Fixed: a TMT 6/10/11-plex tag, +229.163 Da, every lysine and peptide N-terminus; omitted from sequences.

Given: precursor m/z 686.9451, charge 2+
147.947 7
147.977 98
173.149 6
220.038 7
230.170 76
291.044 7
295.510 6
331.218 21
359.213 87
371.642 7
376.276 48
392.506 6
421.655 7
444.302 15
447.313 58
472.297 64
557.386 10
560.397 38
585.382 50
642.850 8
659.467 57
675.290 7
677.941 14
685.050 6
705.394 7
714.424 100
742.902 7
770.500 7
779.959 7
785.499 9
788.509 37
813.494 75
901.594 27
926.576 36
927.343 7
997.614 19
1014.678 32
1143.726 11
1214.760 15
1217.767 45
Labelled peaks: 230.170 whole tag; 331.218 a1; 359.213 b1; 376.276 y1; 444.302 a2; 447.313 y2; 472.297 b2; 557.386 a3; 560.397 y3; 585.382 b3; 659.467 y4; 677.941 prec-18^2; 714.424 b4; 770.500 y5-18; 785.499 a5; 788.509 y5; 813.494 b5; 901.594 y6; 926.576 b6; 997.614 b7; 1014.678 y7
Shortlist:
1. ELLEVIAK 0.99
Mods: only the fixed ones; Chemical formula: C58[13C]8H115N11[15N]2O17; Calculated monoisotopic mass: 1371.8743 Da; Precursor error: +1.0 ppm; Matched intensity: 76%; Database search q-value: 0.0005; Residues the ladder does not order: none

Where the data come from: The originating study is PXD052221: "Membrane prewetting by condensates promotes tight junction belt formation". Sample: Canis lupus familiaris. Conditions of this sample: strain: MDCK-II. Protein digestion was performed with trypsin. The instrument in this experiment was Orbitrap Fusion Lumos.